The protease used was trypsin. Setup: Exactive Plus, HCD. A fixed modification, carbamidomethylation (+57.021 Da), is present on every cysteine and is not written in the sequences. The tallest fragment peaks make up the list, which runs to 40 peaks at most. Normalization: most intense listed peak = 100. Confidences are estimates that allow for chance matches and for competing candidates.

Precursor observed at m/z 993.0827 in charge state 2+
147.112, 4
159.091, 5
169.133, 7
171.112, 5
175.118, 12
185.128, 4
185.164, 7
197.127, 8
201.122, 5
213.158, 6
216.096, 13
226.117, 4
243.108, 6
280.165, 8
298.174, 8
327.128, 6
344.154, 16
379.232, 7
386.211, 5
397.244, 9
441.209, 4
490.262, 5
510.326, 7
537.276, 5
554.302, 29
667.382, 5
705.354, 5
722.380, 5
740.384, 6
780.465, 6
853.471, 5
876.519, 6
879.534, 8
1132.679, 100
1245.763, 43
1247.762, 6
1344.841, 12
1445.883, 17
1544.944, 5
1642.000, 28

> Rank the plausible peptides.
1. TNQPVTVLPGVVLLPAPNR: near certain

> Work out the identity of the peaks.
{"y1": 175.118, "y3": 386.211, "y5": 554.302, "y6": 667.382, "y7": 780.465, "y8": 879.534, "y11": 1132.679, "y12": 1245.763, "y13": 1344.841, "y14": 1445.883, "y15": 1544.944, "y16": 1642.000, "b2": 216.096, "b3": 344.154, "b4": 441.209, "b7": 740.384, "b8": 853.471, "y5-NH3": 537.276, "y17-H2O++": 876.519, "b3-NH3": 327.128, "b7-H2O": 722.380, "int(PV-CO)": 169.133, "int(VL-CO)": 185.164, "int(PV)": 197.127, "int(VT)": 201.122, "int(VL)": 213.158, "int(QP)": 226.117, "int(NQ)": 243.108, "int(PVT-H2O)": 280.165, "int(PVT)": 298.174, "int(LPAP)": 379.232, "int(PVTV)": 397.244, "int(PVTVL)": 510.326}

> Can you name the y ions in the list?
y1, y3, y5, y6, y7, y8, y11, y12, y13, y14, y15 and y16.

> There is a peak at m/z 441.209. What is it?
m/z 441.209: b4, the first 4 residues (TNQP), charge 1+.

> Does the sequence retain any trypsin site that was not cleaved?
No missed sites.

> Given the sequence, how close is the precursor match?
The deviation from the calculated m/z of 993.0807 is +2.0 ppm.